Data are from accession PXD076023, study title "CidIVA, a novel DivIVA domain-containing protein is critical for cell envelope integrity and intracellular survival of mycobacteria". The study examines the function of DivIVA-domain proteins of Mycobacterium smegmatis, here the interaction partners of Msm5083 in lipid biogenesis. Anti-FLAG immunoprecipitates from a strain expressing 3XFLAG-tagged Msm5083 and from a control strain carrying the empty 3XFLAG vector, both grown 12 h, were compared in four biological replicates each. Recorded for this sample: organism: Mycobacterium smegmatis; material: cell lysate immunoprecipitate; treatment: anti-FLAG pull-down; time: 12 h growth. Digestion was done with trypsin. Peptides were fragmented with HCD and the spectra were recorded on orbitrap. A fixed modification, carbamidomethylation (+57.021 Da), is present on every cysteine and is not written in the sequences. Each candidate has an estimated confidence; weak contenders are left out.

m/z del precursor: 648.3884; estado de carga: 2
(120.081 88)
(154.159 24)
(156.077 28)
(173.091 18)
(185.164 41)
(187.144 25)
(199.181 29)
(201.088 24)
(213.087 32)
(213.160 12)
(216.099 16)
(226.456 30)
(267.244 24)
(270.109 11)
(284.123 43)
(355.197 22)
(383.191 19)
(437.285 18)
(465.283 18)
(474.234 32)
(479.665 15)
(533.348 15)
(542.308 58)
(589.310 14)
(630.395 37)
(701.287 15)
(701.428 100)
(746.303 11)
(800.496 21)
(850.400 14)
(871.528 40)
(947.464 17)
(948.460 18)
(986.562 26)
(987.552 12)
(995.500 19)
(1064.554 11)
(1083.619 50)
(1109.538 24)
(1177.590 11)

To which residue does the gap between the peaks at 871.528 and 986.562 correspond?
The difference is 115.034, which corresponds to aspartate (D), residue mass 115.027.

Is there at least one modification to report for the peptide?
Nope.

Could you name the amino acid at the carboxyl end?
R = arginine.

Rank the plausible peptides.
LVPDAVASLAALR [high, 99%]

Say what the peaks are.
{"185.164": "a(2)", "213.160": "b(2)", "284.123": "internal-PDA", "383.191": "internal-VPDA", "542.308": "y(11)++", "630.395": "y(6)", "701.428": "y(7)", "800.496": "y(8)", "871.528": "y(9)", "986.562": "y(10)", "1083.619": "y(11)"}

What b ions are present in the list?
b2.

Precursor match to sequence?
Theoretical m/z 648.3877; mass error +1.0 ppm.

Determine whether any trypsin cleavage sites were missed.
Count: 0.

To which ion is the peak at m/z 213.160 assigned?
That peak, m/z 213.160, is b(2): the first 2 residues (LV), charge 1+.